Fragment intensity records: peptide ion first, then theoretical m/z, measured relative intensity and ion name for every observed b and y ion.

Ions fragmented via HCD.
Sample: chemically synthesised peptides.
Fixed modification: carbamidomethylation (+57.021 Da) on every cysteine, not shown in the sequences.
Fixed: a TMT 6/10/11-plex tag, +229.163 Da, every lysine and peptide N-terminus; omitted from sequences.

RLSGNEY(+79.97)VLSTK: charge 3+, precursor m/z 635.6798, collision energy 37
193.639 3 b1++
250.181 1 b2++
293.697 3 b3++
322.208 4 b4++
376.276 26 y1
379.230 15 b5++
386.271 4 b1
443.751 64 b6++
477.323 31 y2
499.355 2 b2
564.355 85 y3
565.266 100 b7++
586.387 2 b3
614.800 37 b8++
643.409 2 b4
671.342 11 b9++
677.440 46 y4
714.858 1 b10++
757.452 3 b5
776.508 12 y5
886.494 5 b6
1019.538 3 y6
1129.524 4 b7
1228.593 3 b8
1341.677 1 b9

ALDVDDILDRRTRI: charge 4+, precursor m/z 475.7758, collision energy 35
234.489 92 y5+++
272.831 1 y6+++
288.203 1 y2
301.207 18 b1
310.526 11 y7+++
348.221 31 y8+++
351.230 16 y5++
386.563 30 y9+++
389.251 2 y3
408.744 3 y6++
414.291 24 b2
424.905 5 y10+++
457.928 14 y11+++
465.286 6 y7++
496.271 2 y12+++
521.828 4 y8++
529.318 100 b3
533.965 1 y13+++
579.341 5 y9++
590.334 1 b13+++
636.855 6 y10++
678.372 2 b10++
686.389 1 y11++
743.414 13 b5
743.902 1 y12++
858.441 12 b6
1199.636 5 b9

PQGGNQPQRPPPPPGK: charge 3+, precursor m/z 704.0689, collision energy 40
265.679 6 y3++
314.205 17 y4++
362.731 24 y5++
376.276 23 y1
411.258 19 y6++
433.297 8 y2
455.282 17 b2
459.784 10 y7++
512.303 9 b3
530.350 48 y3
537.835 7 y8++
569.324 14 b4
596.823 64 b9++
627.403 86 y4
645.349 11 b10++
650.390 8 y10++
683.367 29 b5
724.456 100 y5
742.402 8 b12++
811.426 70 b6
821.508 35 y6
828.463 16 y14++
892.492 5 y15++
908.479 5 b7
918.561 22 y7
1036.537 18 b8
1192.638 12 b9
1299.773 6 y10

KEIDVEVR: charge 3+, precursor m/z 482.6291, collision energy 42
175.119 37 y1
274.187 57 y2
294.218 3 b1++
358.739 18 b2++
403.230 3 y3
415.281 7 b3++
472.794 100 b4++
502.298 27 y4
522.329 11 b5++
586.850 14 b6++
617.325 4 y5
716.471 2 b2
730.409 4 y6
859.452 4 y7
944.582 3 b4

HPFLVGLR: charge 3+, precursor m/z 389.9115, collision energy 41
175.119 36 y1
184.118 10 b1++
232.645 4 b2++
288.203 3 y2
306.179 1 b3++
345.224 20 y3
367.229 100 b1
444.293 22 y4
464.282 4 b2
557.377 18 y5
611.350 4 b3
704.445 10 y6

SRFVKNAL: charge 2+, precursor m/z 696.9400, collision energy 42
132.102 15 y1
317.202 35 b1
473.303 62 b2
538.843 38 y7++
595.874 80 b6++
620.372 22 b3
631.393 43 b7++
674.440 100 y4
719.440 42 b4
773.508 29 y5
920.577 47 y6
1076.678 18 y7

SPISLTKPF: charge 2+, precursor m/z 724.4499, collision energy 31
263.139 8 y2
317.202 66 b1
414.255 1 b2
527.339 11 b3
566.352 3 y8++
593.384 100 b7++
614.371 10 b4
620.397 11 y3
641.910 3 b8++
721.445 17 y4
727.455 11 b5
828.503 9 b6
834.529 7 y5
921.561 15 y6
1034.645 3 y7
1131.698 37 y8
1185.761 2 b7

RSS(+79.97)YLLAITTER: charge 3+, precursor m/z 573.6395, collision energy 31
175.119 74 y1
193.639 7 b1++
237.155 9 b2++
304.162 4 y2
320.654 27 b3++
402.186 8 b4++
405.209 12 y3
458.728 59 b5++
506.257 59 y4
515.270 38 b6++
550.789 34 b7++
607.331 6 b8++
619.341 56 y5
690.378 100 y6
803.462 79 y7
916.546 21 y8
1079.609 20 y9

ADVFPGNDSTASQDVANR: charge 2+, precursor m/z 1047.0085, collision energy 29
175.119 10 y1
289.162 2 y2
301.207 12 b1
360.199 7 y3
416.234 74 b2
459.267 47 y4
515.303 57 b3
574.294 5 y5
662.371 91 b4
702.353 2 y6
716.327 5 y14++
759.424 3 b5
789.385 6 y7
789.861 4 y15++
816.445 3 b6
860.422 6 y8
930.488 5 b7
961.470 4 y9
1045.515 27 b8
1048.502 43 y10
1132.547 3 b9
1163.529 6 y11
1233.595 4 b10
1277.572 4 y12
1304.632 6 b11
1334.593 11 y13
1391.664 3 b12
1431.646 100 y14
1519.723 2 b13
1578.714 26 y15
1634.750 15 b14
1677.783 22 y16
1733.818 3 b15
1792.810 8 y17
1804.855 1 b16
1918.898 4 b17

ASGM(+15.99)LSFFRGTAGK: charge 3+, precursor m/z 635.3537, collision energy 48
301.207 100 b1
376.276 57 y1
388.239 47 b2
409.756 9 y6++
433.297 93 y2
445.261 85 b3
483.290 6 y7++
504.334 67 y3
556.824 31 y8++
592.296 28 b4
600.340 11 y9++
605.382 26 y4
656.882 9 y10++
662.403 84 y5
705.380 5 b5
792.412 11 b6

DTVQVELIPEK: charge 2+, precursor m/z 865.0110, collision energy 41
345.197 30 b1
376.276 62 y1
446.245 35 b2
505.318 4 y2
545.313 30 b3
602.371 100 y3
673.372 54 b4
715.455 12 y4
772.440 25 b5
901.483 60 b6
1014.567 29 b7
1127.651 7 b8

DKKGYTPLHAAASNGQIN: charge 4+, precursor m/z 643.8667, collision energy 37
133.061 74 y1
246.145 28 y2
345.197 6 b1
460.953 4 b6+++
493.304 1 b7+++
530.360 2 b3++
530.999 41 b8+++
576.685 100 b9+++
600.364 83 b10+++
624.043 84 b11+++
640.403 5 b5++
647.722 45 b12+++
676.733 12 b13+++
690.926 12 b6++
714.747 16 b14+++
733.755 53 b15+++
776.441 18 b16+++
795.995 49 b8++
864.524 18 b9++
900.043 8 b10++
935.561 6 b11++
971.080 3 b12++
1071.617 1 b14++
1100.128 2 b15++